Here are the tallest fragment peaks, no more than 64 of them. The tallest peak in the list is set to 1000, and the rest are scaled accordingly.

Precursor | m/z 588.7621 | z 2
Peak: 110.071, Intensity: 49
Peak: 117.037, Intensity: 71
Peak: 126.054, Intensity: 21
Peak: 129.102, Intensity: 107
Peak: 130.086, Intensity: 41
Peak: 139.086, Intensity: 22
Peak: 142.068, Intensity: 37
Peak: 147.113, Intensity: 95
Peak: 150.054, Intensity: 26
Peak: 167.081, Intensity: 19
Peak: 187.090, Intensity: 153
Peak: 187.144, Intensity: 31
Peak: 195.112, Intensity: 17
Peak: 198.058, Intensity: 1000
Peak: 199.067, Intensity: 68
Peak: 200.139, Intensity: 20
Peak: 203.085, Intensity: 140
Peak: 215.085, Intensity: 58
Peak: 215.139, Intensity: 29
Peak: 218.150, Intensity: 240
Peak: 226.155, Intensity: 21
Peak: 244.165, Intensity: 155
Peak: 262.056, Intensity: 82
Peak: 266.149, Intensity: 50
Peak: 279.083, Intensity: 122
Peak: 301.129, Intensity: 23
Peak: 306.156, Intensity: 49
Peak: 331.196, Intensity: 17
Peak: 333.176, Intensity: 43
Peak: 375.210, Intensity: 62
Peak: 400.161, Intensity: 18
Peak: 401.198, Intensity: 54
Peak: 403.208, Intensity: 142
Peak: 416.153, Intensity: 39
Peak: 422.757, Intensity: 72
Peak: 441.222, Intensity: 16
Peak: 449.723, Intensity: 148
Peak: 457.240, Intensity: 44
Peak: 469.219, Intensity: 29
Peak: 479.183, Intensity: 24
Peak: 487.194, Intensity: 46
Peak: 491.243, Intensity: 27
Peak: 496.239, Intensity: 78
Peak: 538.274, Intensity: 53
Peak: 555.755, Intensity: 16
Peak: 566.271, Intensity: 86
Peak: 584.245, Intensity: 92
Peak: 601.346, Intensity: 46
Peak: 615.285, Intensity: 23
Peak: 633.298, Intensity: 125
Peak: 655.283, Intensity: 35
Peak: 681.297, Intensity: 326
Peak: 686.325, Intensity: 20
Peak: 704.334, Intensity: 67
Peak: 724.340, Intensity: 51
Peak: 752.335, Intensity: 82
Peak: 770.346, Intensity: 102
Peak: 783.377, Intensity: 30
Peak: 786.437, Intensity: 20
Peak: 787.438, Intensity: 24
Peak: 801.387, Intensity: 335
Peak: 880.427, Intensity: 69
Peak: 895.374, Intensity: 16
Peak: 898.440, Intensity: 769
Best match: MM[+15.9949]PPAHYDAK (prob. 80%); else M[+15.9949]MPPAHYDAK (prob. 15%)
Positional isomers that this scan does not fully resolve.
Organism: Homo sapiens | Neutral mass: 1175.510 Da
Interpreted peaks for the first candidate:
imm. H 110.071
y1-18 129.102
y1-17 130.086
y1 147.113
int(PP) 195.112
y2-18 200.139
b2-64 215.085
y2 218.150
int(PPA) 266.149
b2 279.083
int(HY) 301.129
int(PAH) 306.156
y3 333.176
y7^2+ 401.198
int(PPAH) 403.208
int(HYD) 416.153
y8^2+ 449.723
int(PAHY) 469.219
int(AHYD) 487.194
y4 496.239
int(PPAHY) 566.271
int(PAHYD) 584.245
y5-18 615.285
y5 633.298
int(PAHYDA) 655.283
int(PPAHYD) 681.297
y6-18 686.325
y6 704.334
y7-18 783.377
y7 801.387
y8-18 880.427
b8-64 895.374
y8 898.440

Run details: The biological source of the sample is Homo sapiens. Sample conditions: clinical group: histologically normal; time: adult; material: B cells; extract: basic reversed-phase peptide fractionation; method: basic reversed-phase fractionation, LTQ Orbitrap Elite; fraction: 03. Fragmented using HCD.